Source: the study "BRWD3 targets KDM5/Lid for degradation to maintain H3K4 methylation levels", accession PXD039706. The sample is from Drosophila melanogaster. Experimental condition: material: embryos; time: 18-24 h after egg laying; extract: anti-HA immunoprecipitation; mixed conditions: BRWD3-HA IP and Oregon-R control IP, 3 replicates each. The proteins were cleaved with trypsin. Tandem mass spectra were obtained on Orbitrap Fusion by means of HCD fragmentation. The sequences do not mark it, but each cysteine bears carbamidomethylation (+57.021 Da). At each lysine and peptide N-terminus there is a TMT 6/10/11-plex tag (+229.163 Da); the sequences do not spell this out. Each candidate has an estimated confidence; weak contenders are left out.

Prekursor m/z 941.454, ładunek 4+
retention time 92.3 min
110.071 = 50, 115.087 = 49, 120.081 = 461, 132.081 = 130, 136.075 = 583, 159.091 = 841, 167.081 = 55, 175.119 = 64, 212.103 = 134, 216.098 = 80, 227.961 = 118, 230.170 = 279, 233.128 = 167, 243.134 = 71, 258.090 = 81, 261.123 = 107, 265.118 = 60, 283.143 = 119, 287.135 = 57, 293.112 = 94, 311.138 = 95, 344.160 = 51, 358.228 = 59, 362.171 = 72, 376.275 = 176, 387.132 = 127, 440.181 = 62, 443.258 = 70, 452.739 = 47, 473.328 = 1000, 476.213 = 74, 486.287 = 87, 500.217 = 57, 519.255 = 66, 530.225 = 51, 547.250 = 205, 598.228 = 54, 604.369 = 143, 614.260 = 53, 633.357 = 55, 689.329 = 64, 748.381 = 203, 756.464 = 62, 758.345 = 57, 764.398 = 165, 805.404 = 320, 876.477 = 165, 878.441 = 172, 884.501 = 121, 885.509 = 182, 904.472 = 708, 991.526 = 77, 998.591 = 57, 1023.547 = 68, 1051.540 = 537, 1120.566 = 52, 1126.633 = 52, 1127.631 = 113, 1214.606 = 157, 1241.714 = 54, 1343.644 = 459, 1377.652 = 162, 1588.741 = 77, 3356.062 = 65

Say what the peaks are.
y1 = 376.275 | y2 = 473.328 | y3 = 604.369 | y4 = 764.398 | y5 = 878.441 | y6 = 991.526 | y7 = 1120.566 | y9 = 1377.652 | y9^2+ = 689.329 | y11 = 1588.741 | b1 = 358.228 | b2 = 486.287 | b3 = 633.357 | b4 = 748.381 | b5 = 805.404 | b6 = 904.472 | b7 = 1051.540 | b8 = 1214.606 | b9 = 1343.644 | a6 = 876.477 | a7 = 1023.547 | int(PN) = 212.103 | int(TN) = 216.098 | int(PY-CO) = 233.128 | int(EL) = 243.134 | int(PC) = 258.090 | int(PY) = 261.123 | int(YT) = 265.118 | int(FY-CO) = 283.143 | int(TNA) = 287.135 | int(YE) = 293.112 | int(FY) = 311.138 | int(PYT-H2O) = 344.160 | int(PYT) = 362.171 | int(PCE) = 387.132 | int(FYE) = 440.181 | int(PYTN) = 476.213 | int(PCEL) = 500.217 | int(PYTNA) = 547.250 | int(PNPCE) = 598.228 | int(PCELN) = 614.260 | F immonium = 120.081 | Y immonium = 136.075 | W immonium = 159.091 | intact tag = 230.170

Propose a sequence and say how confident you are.
  QQFDGVFYEWVPYTNAPNPCELNCMPK (prob. 99%)

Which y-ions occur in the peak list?
y1, y2, y3, y4, y5, y6, y7, y9 and y11.

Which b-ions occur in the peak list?
b1, b2, b3, b4, b5, b6, b7, b8 and b9.

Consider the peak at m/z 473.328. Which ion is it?
The peak at m/z 473.328 comes from y2, that is, the last 2 residues (PK), charge 1+.